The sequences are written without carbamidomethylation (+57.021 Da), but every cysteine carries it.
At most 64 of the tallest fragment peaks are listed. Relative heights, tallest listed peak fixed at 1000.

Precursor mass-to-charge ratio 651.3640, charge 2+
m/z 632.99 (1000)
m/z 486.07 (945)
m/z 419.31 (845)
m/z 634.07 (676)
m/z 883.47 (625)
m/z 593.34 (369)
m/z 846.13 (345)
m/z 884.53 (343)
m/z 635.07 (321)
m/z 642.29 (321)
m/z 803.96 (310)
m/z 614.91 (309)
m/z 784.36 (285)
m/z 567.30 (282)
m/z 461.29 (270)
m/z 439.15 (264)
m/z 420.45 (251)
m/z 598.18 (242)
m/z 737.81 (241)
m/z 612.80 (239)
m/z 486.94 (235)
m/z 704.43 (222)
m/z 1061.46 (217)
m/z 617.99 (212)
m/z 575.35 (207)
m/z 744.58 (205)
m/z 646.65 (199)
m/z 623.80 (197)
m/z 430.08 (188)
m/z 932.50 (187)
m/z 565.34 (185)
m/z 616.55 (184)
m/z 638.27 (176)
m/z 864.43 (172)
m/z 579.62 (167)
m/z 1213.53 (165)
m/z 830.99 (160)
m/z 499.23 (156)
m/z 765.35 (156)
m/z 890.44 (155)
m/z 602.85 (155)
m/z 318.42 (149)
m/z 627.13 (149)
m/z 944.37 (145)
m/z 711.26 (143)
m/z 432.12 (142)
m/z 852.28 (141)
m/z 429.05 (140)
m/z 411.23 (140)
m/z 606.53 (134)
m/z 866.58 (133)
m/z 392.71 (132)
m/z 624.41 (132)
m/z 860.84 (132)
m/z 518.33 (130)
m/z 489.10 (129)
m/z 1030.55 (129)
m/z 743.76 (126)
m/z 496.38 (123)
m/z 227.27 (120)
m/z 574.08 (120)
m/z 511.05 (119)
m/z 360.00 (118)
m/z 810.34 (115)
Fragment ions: 419.31 [y3 +PFR], 518.33 [y4 +V], 704.43 [y6 +DA], 1030.55 [y9 +VQV], 499.23 [b5], 598.18 [b6 +V], 784.36 [b8 +DA], 883.47 [b9 +V], 642.29 [parent-H2O(2+)], 420.45 [y3 13C], 884.53 [b9 13C]
Interpretation: SAIVQVDAVPFR
Posterior probability: 90%
Other contenders: none found
Mods: none
Chemical formula: C59H96N16O17
Mass error: -0.4 ppm
Bonds covered: 5 of 11
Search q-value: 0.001
Species: Ceratopteris richardii
Order taken from the database: S1-I3, V4-Q5, D7-A8, P10-R12

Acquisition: Sample species: Ceratopteris richardii. Conditions of this sample: run type: fraction series; material: frond extract; extract: native extract, size exclusion chromatography. The digesting enzyme was trypsin. Acquisition instrument: Orbitrap Fusion. MS2 resolution: low (0.5 m/z tolerance).